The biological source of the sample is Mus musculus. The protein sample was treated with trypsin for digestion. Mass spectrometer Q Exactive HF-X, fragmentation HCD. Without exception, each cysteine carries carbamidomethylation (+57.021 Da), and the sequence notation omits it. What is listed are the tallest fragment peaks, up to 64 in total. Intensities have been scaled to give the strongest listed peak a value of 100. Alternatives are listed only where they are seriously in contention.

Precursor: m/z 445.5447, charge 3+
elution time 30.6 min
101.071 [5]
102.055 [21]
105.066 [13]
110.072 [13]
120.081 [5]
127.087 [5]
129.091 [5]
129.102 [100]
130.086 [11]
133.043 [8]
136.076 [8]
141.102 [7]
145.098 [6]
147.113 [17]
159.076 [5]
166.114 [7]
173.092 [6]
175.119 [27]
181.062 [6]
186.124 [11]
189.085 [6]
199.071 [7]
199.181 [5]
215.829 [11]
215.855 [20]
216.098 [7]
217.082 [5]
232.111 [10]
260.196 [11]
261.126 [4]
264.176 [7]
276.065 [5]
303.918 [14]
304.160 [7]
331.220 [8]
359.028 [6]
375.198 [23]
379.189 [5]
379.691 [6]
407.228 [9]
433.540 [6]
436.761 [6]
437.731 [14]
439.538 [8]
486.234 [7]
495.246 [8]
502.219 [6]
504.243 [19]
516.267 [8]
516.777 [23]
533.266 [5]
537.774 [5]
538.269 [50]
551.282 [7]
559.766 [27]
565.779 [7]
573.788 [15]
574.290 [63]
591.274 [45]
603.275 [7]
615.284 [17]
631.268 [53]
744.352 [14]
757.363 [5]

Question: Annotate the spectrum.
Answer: {"175.12": "y1", "304.16": "y2", "375.20": "y3", "504.24": "y4", "591.27": "y5", "502.22": "b4", "631.27": "b5", "744.35": "b6", "486.23": "y4-H2O", "102.06": "a1", "603.28": "a5", "439.54": "parent-H2O 3+"}

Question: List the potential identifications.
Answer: ERSEELSEAER (very strong)

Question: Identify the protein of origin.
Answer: Cytoglobin (Cygb, Q9CX80), residues 14 to 24.

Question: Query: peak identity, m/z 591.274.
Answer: The peak at m/z 591.274 comes from y5, that is, the last 5 residues (SEAER), charge 1+.

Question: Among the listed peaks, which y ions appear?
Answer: y1, y2, y3, y4 and y5.

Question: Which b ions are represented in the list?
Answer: b4, b5 and b6.